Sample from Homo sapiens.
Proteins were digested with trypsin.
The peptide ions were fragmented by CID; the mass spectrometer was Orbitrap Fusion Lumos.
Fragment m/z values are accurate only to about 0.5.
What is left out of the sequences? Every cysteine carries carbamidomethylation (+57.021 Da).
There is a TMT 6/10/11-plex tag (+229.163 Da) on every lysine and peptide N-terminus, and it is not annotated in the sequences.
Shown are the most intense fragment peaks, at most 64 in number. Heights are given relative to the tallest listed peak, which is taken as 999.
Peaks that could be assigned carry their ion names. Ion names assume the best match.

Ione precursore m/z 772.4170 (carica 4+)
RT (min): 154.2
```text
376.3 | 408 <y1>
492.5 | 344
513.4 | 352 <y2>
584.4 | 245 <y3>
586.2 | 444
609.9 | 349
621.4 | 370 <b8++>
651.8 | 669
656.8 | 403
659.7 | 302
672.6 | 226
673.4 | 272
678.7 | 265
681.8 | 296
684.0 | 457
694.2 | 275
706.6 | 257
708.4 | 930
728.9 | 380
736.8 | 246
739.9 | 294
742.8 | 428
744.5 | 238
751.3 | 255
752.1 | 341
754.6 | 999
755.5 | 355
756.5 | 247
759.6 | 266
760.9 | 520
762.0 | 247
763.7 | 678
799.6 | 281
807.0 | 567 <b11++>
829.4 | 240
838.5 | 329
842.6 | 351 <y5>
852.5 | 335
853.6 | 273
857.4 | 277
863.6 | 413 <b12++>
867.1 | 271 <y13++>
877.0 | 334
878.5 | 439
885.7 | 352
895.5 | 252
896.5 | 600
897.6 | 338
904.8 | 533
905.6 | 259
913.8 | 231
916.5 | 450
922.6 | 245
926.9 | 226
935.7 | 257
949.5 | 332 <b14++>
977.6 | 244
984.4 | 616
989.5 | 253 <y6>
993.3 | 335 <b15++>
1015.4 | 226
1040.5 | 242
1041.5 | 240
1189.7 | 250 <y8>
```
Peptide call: VREQLEQELEELTASLFEEAHK
Estimated probability: 99%
Close rivals: none found
Formula: C130[13C]8H222N32[15N]2O45 | Calculated monoisotopic mass: 3085.6337 Da | Share of listed intensity explained: 18% | Source protein: Guanine nucleotide exchange factor for Rab-3A (RAB3IL1, Q8TBN0) | Position in protein: 103-124 | Organism: Homo sapiens | Order not fixed by the main ion series: V1-E8, T13-A14